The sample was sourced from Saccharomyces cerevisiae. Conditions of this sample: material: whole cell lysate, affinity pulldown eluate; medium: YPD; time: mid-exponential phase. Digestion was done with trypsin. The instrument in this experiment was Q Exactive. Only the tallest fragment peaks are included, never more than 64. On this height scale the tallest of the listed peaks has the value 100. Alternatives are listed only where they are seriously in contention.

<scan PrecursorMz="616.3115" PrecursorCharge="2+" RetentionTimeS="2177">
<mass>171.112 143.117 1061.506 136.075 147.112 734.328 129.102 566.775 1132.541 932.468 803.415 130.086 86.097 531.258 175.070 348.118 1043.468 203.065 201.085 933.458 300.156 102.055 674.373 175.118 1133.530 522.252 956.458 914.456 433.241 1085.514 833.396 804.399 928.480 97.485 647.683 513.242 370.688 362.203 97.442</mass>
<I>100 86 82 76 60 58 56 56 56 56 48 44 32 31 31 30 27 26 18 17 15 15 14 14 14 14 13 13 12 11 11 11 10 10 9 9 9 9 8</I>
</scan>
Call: VAEEEERLEK
Confidence: 99%
Mods: none | Formula: C51H86N14O21 | Monoisotopic mass: 1230.6092 Da | Mass error: -0.6 ppm | Bonds covered: 7 of 9 | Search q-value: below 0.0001 | Protein: Respiratory supercomplex factor 2, mitochondrial (RCF2, P53721) | Location: 194-203 | Taxon: Saccharomyces cerevisiae | Order not shown by the fragments: E6-L8
Fragment matches: 171.112: b2; 143.117: a2; 1061.506: y8; 147.112: y1; 129.102: y1-H2O; 566.775: y9²⁺; 1132.541: y9; 932.468: y7; 803.415: y6; 130.086: y1-NH3; 86.097: imm L/I; 531.258: y8²⁺; 201.085: AE internal; 300.156: b3; 102.055: imm E; 674.373: y5; 522.252: y8-H2O²⁺; 956.458: b8; 914.456: y7-H2O; 1085.514: b9